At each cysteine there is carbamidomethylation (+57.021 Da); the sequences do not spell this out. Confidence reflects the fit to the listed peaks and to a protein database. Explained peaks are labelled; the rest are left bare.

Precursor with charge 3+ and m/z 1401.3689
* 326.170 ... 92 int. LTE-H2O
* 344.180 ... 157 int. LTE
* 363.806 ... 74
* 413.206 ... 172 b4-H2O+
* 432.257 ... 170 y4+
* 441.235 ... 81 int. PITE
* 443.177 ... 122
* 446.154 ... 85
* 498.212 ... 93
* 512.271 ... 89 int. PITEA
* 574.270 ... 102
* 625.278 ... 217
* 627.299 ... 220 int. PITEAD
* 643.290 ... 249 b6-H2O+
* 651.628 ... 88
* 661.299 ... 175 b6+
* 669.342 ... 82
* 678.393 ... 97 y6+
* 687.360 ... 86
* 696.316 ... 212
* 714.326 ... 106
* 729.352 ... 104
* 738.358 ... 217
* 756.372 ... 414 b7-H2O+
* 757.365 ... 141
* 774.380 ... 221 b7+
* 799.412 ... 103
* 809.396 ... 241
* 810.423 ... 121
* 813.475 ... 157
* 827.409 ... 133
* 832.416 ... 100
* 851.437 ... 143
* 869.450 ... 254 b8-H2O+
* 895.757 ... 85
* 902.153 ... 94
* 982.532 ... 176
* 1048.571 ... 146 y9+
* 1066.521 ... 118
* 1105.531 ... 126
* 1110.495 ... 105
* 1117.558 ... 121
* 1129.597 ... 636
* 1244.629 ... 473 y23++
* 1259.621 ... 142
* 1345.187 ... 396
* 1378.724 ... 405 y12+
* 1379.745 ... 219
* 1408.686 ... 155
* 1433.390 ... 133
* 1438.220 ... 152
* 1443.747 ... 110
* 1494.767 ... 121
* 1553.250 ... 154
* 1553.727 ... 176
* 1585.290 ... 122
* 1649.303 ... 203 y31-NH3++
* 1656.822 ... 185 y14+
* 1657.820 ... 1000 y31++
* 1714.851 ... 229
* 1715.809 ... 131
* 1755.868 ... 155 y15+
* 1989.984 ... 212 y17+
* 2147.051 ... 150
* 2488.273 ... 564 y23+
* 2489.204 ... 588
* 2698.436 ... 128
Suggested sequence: SLTETELLPITEADSIPSASGVYAVYDKSDELQFVGISR with an M+1 precursor, probability 50%; else something else, probability 50%
Neutral mass: 4201.085 Da (M+1 peak)

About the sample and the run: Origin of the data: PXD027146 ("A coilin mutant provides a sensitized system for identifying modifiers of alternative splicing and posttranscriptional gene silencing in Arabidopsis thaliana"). The specimen is from Arabidopsis thaliana. Recorded for this sample: strain: Col-0; material: seedlings; time: 2 weeks old. Cleaved with trypsin. The fragmentation method was HCD, and the measurements were made on Q Exactive.